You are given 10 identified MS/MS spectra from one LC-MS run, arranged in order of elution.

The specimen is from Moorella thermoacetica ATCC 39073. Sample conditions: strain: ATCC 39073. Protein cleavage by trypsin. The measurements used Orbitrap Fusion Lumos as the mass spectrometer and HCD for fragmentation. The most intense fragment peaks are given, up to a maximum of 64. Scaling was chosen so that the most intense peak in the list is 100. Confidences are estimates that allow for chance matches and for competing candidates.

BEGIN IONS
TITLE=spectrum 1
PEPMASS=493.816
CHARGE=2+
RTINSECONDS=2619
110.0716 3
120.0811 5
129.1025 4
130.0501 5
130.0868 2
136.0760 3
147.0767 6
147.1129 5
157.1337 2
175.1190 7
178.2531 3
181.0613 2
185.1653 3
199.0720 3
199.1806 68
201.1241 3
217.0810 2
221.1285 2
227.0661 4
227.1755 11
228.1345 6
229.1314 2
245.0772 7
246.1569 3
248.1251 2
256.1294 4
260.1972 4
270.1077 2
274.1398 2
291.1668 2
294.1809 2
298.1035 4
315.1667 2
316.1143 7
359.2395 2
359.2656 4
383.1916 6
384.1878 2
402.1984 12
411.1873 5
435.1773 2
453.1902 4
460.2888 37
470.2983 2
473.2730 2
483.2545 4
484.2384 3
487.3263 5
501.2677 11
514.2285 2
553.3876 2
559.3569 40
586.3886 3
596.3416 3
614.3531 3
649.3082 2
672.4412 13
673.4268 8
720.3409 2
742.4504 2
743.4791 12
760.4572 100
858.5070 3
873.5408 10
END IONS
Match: LISSVQVLK
P(correct): 0.99
Molecular formula: C45H83N11O13 | Cleavages seen: 8 of 8 | From protein: DUF3368 domain-containing protein (Moth_0319, Q2RLN6) | Order not fixed by the main ion series: none
Labelled peaks: 760.4572 y(7), 199.1806 a(2), 402.1984 internal-SSVQ, 227.1755 b(2), 873.5408 y(8), 673.4268 y(6), 228.1345 internal-VQ, 147.1129 y(1), 487.3263 y(4), 129.1025 y(1)-H2O, 260.1972 y(2), 359.2656 y(3), 256.1294 internal-SSV-H2O, 586.3886 y(5), 201.1241 internal-IS, 315.1667 internal-SVQ, 130.0868 y(1)-NH3, 742.4504 y(7)-H2O, 470.2983 y(4)-NH3, 274.1398 internal-SSV
Likely interfering peptide: EDALVTIAR/2 at m/z 494.28, with 175.1190 y(1), 245.0772 b(2), 246.1569 y(2), 316.1143 b(3), 359.2395 y(3), 460.2888 y(4), 559.3569 y(5), 672.4412 y(6), 743.4791 y(7), 858.5070 y(8)

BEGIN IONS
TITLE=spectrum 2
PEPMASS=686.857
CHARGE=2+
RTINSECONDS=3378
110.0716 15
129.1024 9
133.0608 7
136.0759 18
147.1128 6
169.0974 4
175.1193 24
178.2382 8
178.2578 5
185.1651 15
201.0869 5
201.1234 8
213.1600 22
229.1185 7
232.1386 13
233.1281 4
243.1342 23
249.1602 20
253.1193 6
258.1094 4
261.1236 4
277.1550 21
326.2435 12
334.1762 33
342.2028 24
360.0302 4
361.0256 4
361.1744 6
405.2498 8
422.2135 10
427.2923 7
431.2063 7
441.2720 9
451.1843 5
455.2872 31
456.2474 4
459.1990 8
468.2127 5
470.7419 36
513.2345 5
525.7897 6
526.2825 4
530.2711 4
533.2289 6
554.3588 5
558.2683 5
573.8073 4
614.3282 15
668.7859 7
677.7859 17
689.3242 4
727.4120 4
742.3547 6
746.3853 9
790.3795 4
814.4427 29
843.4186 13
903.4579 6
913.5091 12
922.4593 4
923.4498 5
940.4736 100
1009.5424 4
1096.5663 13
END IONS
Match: LYGVPPAEIEER
P(correct): 0.90
Molecular formula: C62H97N15O20 | Cleavages seen: 5 of 11 | Order not fixed by the main ion series: L1-Y2, P6-E11
Labelled peaks: 940.4736 y(8), 470.7419 y(8)++, 334.1762 b(3), 175.1193 y(1), 277.1550 b(2), 249.1602 a(2), 136.0759 immonium Y, 1096.5663 y(10), 843.4186 y(7), 422.2135 y(7)++, 923.4498 y(8)-NH3, 922.4593 y(8)-H2O

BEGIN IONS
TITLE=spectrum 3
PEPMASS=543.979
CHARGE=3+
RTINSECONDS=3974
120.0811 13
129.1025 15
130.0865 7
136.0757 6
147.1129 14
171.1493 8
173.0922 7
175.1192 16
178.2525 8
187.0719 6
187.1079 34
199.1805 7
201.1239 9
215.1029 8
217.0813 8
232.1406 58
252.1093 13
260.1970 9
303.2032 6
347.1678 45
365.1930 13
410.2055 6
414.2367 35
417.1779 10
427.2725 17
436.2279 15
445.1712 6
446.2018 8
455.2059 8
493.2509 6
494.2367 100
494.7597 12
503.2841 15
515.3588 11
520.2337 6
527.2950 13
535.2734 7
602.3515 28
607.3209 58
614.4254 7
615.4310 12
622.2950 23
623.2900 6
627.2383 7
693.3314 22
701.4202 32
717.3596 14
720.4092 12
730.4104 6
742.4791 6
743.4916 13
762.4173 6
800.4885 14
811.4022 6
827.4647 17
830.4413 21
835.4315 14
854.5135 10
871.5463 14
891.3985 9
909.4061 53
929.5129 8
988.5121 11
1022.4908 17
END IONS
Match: AEGKPFSIVVVAEGVK
P(correct): 0.90
Molecular formula: C75H124N18O22 | Cleavages seen: 7 of 15 | Order not fixed by the main ion series: A1-S7, A12-E13, G14-V15
Labelled peaks: 414.2367 y(4)-H2O, 701.4202 y(7), 602.3515 y(6), 830.4413 b(8), 503.2841 y(5), 129.1025 y(1)-H2O, 147.1129 y(1), 800.4885 y(8), 717.3596 b(7), 120.0811 immonium F, 929.5129 b(9), 130.0865 y(1)-NH3, 173.0922 a(2), 303.2032 y(3)
Likely interfering peptide: GGHLAGEATDILFDGR/3 at m/z 543.61, with 175.1192 y(1), 232.1406 y(2), 252.1093 b(3), 347.1678 y(3), 365.1930 b(4), 436.2279 b(5), 493.2509 b(6), 494.2367 y(4), 607.3209 y(5), 622.2950 b(7), 693.3314 b(8), 720.4092 y(6), 835.4315 y(7), 909.4061 b(10), 1022.4908 b(11)

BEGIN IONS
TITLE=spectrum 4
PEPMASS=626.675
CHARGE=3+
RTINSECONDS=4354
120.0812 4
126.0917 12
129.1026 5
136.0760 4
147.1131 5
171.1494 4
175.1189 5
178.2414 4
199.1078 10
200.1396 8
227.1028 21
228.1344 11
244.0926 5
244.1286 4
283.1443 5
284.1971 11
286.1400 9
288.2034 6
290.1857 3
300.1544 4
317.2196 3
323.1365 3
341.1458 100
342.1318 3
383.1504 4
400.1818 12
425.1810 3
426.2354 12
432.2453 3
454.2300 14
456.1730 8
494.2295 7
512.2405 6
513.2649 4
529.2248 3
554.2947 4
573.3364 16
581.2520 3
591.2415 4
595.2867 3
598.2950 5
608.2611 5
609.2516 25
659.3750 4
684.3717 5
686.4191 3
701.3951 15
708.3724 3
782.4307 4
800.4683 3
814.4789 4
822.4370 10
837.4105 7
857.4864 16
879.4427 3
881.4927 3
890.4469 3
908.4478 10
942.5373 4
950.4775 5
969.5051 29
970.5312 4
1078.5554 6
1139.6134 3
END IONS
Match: EHIQSLEALGVQGVEIR
P(correct): 0.99
Molecular formula: C81H136N24O27 | Cleavages seen: 10 of 16 | Order not fixed by the main ion series: E1-S5, G13-E15
Labelled peaks: 573.3364 y(5), 857.4864 y(8), 701.3951 y(6), 908.4478 b(8), 837.4105 b(7), 1078.5554 b(10), 288.2034 y(2), 175.1189 y(1), 684.3717 y(6)-NH3, 708.3724 b(6), 800.4683 y(7), 595.2867 b(5)

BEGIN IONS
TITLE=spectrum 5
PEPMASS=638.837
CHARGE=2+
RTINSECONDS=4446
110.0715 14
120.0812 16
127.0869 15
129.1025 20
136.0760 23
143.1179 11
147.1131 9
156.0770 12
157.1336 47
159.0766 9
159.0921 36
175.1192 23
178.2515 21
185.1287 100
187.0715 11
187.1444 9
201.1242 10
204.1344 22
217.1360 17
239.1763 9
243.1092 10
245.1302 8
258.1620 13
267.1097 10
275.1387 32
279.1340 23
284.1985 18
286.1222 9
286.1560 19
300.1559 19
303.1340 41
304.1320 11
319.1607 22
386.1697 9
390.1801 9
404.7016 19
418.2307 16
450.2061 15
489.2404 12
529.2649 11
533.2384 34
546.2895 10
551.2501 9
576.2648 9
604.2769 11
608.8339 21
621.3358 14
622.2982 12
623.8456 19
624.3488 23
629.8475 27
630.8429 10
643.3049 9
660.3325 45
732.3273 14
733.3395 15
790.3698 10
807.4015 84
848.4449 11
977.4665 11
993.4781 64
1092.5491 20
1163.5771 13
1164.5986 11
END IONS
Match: IAVWFNQVDGK
P(correct): 0.99
Molecular formula: C60H89N15O16 | Cleavages seen: 10 of 10 | Order not fixed by the main ion series: none
Labelled peaks: 185.1287 b(2), 807.4015 y(7), 993.4781 y(8), 157.1336 a(2), 660.3325 y(6), 159.0921 immonium W, 204.1344 y(2), 319.1607 y(3), 1092.5491 y(9), 129.1025 y(1)-H2O, 286.1560 internal-VW, 284.1985 b(3), 418.2307 y(4), 120.0812 immonium F, 258.1620 internal-VW-CO, 1163.5771 y(10), 529.2649 y(5)-NH3, 546.2895 y(5), 790.3698 y(7)-NH3, 243.1092 internal-NQ, 643.3049 y(6)-NH3, 390.1801 internal-FNQ, 147.1131 y(1)

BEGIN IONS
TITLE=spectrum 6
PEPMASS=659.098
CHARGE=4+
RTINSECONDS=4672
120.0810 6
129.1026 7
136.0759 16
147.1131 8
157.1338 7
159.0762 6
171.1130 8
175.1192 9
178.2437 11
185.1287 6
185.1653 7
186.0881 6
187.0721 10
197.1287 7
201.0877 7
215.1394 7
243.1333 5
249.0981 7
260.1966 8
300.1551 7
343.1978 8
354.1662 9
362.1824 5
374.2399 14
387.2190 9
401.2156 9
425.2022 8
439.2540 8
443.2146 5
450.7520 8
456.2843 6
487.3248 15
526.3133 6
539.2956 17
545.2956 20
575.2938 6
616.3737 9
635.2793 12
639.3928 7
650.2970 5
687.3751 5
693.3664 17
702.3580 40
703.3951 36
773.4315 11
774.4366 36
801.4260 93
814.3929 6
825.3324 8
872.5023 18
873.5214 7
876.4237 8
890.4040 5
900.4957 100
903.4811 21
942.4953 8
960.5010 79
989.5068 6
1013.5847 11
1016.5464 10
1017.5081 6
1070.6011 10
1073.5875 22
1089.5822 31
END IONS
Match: ELEALPPGPGNDLQIPDTHLTLHR
P(correct): 0.90
Molecular formula: C116H185N33O37 | Cleavages seen: 9 of 23 | Order not fixed by the main ion series: E1-L2, E3-A4, G8-I15, P16-D17, T18-H19, T21-H23
Labelled peaks: 1089.5822 y(9), 545.2956 y(9)++, 693.3664 y(19)+++, 354.1662 b(3)-H2O, 175.1192 y(1), 439.2540 y(7)++, 942.4953 y(17)++, 425.2022 b(4)-H2O, 215.1394 a(2), 639.3928 y(5), 526.3133 y(4), 243.1333 b(2), 443.2146 b(4)
Likely interfering peptide: AVRPDYVVLGEASELNLK/3 at m/z 658.36, with 147.1131 y(1), 171.1130 b(2), 260.1966 y(2), 374.2399 y(3), 487.3248 y(4), 539.2956 b(5), 702.3580 b(6), 703.3951 y(6), 774.4366 y(7), 801.4260 b(7), 900.4957 b(8), 903.4811 y(8), 960.5010 y(9), 1013.5847 b(9), 1070.6011 b(10), 1073.5875 y(10)

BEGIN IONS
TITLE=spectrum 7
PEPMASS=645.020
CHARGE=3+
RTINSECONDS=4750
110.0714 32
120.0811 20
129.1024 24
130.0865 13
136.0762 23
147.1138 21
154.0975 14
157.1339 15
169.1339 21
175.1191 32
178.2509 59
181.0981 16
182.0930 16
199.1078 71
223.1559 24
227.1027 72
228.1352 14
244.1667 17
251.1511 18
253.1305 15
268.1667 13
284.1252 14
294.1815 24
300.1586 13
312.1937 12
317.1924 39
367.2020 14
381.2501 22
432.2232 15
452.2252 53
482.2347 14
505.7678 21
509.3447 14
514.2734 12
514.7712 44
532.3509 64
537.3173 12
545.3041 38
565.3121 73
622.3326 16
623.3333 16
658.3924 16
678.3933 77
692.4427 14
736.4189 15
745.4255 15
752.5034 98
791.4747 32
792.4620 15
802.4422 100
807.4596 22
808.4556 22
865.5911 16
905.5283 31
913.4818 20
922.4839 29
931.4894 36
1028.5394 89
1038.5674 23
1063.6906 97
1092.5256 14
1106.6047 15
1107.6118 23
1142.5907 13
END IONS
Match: HSNIILLNPEGSIIDAAR
P(correct): 0.99
Molecular formula: C84H141N25O27 | Cleavages seen: 13 of 17 | From protein: Rqc2 homolog RqcH (rqcH, Q2RK36) | Order not fixed by the main ion series: H1-I4
Labelled peaks: 802.4422 y(8), 1028.5394 y(10), 678.3933 b(6), 565.3121 b(5), 227.1027 internal-PE, 199.1078 internal-PE-CO, 452.2252 b(4), 514.7712 y(10)++, 317.1924 y(3), 545.3041 y(5), 931.4894 y(9), 110.0714 immonium H, 175.1191 y(1), 791.4747 b(7), 905.5283 b(8), 505.7678 y(10)-H2O++, 913.4818 y(9)-H2O, 658.3924 y(6), 745.4255 y(7), 432.2232 y(4), 284.1252 internal-PEG, 228.1352 internal-NI, 1142.5907 y(11), 300.1586 internal-IDA, 537.3173 a(5)

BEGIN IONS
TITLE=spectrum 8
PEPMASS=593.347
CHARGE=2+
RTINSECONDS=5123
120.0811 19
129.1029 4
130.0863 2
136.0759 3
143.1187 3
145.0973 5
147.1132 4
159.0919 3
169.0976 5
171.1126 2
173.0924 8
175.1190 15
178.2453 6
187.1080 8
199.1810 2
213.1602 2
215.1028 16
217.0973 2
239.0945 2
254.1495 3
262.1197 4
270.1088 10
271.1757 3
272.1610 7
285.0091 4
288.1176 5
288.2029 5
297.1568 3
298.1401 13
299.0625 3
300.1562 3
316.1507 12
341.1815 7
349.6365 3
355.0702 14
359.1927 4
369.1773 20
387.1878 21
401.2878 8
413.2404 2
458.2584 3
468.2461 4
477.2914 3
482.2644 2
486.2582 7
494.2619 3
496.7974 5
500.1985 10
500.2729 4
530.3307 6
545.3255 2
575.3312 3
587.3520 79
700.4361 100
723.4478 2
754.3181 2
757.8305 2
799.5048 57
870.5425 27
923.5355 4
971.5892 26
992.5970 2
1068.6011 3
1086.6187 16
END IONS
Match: VDTAVLGEILR
P(correct): 0.99
Molecular formula: C52H92N14O17 | Cleavages seen: 10 of 10 | Order not fixed by the main ion series: none
Labelled peaks: 700.4361 y(6), 587.3520 y(5), 799.5048 y(7), 870.5425 y(8), 971.5892 y(9), 387.1878 b(4), 369.1773 b(4)-H2O, 215.1028 b(2), 1086.6187 y(10), 175.1190 y(1), 298.1401 b(3)-H2O, 316.1507 b(3), 270.1088 internal-DTA-H2O, 187.1080 a(2), 173.0924 internal-TA, 401.2878 y(3), 272.1610 internal-TAV, 486.2582 b(5), 530.3307 y(4), 288.2029 y(2), 288.1176 internal-DTA, 145.0973 internal-TA-CO, 468.2461 b(5)-H2O, 359.1927 a(4), 1068.6011 y(10)-H2O, 300.1562 internal-LGE, 254.1495 internal-TAV-H2O, 477.2914 y(9)-H2O++, 458.2584 a(5), 271.1757 y(2)-NH3, 143.1187 internal-AV-CO, 171.1126 internal-AV, 213.1602 internal-VL, 413.2404 internal-LGEI

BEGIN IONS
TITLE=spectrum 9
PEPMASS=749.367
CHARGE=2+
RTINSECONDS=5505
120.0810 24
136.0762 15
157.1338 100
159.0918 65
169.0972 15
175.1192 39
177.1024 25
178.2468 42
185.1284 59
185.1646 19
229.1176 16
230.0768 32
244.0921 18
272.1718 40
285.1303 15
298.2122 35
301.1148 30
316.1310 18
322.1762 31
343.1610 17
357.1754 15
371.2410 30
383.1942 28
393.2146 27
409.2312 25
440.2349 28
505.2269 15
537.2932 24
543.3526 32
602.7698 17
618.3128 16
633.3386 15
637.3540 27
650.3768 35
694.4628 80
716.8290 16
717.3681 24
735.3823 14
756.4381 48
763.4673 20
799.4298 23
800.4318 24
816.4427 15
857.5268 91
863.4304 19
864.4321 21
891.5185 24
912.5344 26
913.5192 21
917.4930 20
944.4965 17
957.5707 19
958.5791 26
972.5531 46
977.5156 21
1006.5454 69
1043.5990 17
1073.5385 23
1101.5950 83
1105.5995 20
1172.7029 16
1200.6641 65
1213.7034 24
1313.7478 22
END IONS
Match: GFDNFTVVLDADGK
P(correct): 0.90
Molecular formula: C67H100N16O23 | Cleavages seen: 5 of 13 | From protein: RNA-binding protein Hfq (hfq, Q2RJF9) | Order not fixed by the main ion series: G1-F5, D10-K14
Labelled peaks: 177.1024 a(2), 717.3681 y(7), 120.0810 immonium F, 799.4298 y(8)-NH3, 917.4930 y(9), 618.3128 y(6), 505.2269 y(5), 816.4427 y(8)
Likely interfering peptide: AIIVEDYPLLPVR/2 at m/z 749.44, with 175.1192 y(1), 185.1284 b(2), 298.2122 b(3), 371.2410 y(3), 694.4628 y(6), 857.5268 y(7), 972.5531 y(8), 1101.5950 y(9), 1200.6641 y(10), 1313.7478 y(11)

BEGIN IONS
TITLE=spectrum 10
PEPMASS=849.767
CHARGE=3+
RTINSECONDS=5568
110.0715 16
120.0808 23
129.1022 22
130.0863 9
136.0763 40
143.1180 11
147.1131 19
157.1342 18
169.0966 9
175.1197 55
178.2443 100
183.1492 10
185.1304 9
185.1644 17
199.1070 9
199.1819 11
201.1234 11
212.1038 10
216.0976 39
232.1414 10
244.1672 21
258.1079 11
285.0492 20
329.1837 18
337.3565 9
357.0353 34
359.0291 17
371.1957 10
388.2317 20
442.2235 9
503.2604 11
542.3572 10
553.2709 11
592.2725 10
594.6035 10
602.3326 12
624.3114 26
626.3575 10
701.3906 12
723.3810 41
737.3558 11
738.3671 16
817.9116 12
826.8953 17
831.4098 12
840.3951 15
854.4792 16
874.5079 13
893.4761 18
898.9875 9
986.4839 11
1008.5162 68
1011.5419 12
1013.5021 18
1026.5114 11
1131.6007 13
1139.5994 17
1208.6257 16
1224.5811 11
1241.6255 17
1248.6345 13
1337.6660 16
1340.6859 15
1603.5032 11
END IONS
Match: ALQEALEQAGAGAESLDGIVATGYGR
P(correct): 0.90
Molecular formula: C108H175N31O40 | Cleavages seen: 12 of 25 | Order not fixed by the main ion series: A1-L2, Q3-E4, A5-L6, E7-A13, S15-L16, G18-I19, T22-Y24
Labelled peaks: 1008.5162 y(10), 175.1197 y(1), 723.3810 y(7), 136.0763 immonium Y, 624.3114 y(6), 157.1342 a(2), 329.1837 internal-VATG, 893.4761 y(9), 1208.6257 y(12), 1337.6660 y(13), 738.3671 b(7)-NH3, 258.1079 internal-GAE, 553.2709 y(5), 626.3575 b(6), 232.1414 y(2), 371.1957 internal-LQE, 442.2235 b(4), 185.1304 b(2)